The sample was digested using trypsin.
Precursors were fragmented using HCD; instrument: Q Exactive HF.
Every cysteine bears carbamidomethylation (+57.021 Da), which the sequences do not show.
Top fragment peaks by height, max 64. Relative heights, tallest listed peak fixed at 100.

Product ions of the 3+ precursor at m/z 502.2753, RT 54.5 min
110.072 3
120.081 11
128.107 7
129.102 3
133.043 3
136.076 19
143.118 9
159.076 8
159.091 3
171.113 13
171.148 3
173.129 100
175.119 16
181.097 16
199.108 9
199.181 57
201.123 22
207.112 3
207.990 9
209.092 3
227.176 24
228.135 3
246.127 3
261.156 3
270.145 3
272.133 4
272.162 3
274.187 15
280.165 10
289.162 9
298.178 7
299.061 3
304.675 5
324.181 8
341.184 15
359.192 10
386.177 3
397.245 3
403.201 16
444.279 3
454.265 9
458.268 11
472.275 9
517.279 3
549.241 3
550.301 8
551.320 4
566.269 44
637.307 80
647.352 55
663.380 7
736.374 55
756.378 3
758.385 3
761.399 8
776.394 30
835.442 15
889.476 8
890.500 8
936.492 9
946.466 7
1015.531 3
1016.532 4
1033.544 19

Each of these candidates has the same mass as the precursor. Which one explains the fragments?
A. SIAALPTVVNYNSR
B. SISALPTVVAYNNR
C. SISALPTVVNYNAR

B. Matched b and y ions: 3 for A, 13 for B and 10 for C.

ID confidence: 0.99
What each peak is:
| m/z | ion |
|---|---|
| 173.129 | a2 |
| 637.307 | y5 |
| 736.374 | y6 |
| 566.269 | y4 |
| 201.123 | b2 |
| 1033.544 | y9 |
| 136.076 | imm(Y) |
| 175.119 | y1 |
| 181.097 | PT-H2O internal |
| 403.201 | y3 |
| 341.184 | b4-H2O |
| 835.442 | y7 |
| 171.113 | VA internal |
| 280.165 | PTV-H2O internal |
| 359.192 | b4 |
| 454.265 | b5-H2O |
| 199.108 | PT internal |
| 143.118 | VA-CO internal |
| 472.275 | b5 |
| 289.162 | y2 |
| 936.492 | y8 |
| 159.076 | SA internal |
| 298.178 | PTV internal |
| 551.320 | b6-H2O |
| 272.133 | y2-NH3 |
| 386.177 | y3-NH3 |
| 517.279 | y9²⁺ |
| 549.241 | y4-NH3 |
| 270.145 | b3-H2O |
| 1015.531 | y9-H2O |
| 397.245 | PTVV internal |
| 444.279 | a5 |
| 272.162 | ISA internal |